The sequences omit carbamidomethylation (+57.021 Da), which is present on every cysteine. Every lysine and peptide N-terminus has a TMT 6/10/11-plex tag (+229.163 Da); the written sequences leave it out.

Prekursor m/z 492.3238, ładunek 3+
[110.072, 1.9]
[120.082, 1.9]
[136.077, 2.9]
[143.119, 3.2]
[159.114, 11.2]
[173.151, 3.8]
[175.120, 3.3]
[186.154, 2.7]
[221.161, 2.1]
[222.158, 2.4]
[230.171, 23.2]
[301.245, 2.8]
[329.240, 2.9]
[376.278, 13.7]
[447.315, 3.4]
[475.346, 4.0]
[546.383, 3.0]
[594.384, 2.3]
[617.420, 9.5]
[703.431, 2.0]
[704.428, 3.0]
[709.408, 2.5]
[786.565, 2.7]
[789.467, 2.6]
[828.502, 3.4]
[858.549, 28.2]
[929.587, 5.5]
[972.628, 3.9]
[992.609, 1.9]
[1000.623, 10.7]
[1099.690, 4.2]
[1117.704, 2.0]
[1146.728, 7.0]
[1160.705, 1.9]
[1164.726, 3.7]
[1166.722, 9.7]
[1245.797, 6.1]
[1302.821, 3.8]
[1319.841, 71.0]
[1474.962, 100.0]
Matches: {"VKGDAAVK": "99%"}
Mods: only the fixed ones
Molecular formula: C58[13C]12H122N13[15N]3O17
Calculated mass: 1473.9487 Da
Mass error: +0.6 ppm
Backbone bonds with an ion: 6 of 7
Protein: DUF3300 domain-containing protein (H16_A1272, Q0KC59)
Fragment assignments: prec+ 1474.962 | b4+ 858.549 | tag ion 230.171 | y1+ 376.278 | b6+ 1000.623 | y4+ 617.420 | y7+ 1146.728 | b5+ 929.587 | b7+ 1099.690 | y2+ 475.346 | a6+ 972.628 | y3+ 546.383 | b1+ 329.240 | a1+ 301.245 | y6+ 789.467

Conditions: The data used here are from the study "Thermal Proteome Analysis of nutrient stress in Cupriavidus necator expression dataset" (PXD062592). The biological material was derived from Cupriavidus necator H16. Experimental condition: strain: H16; material: cells. For digestion, trypsin was used. Acquired on Q Exactive. Multiply charged fragments may be listed at their singly charged m/z, since the data were charge-deconvoluted.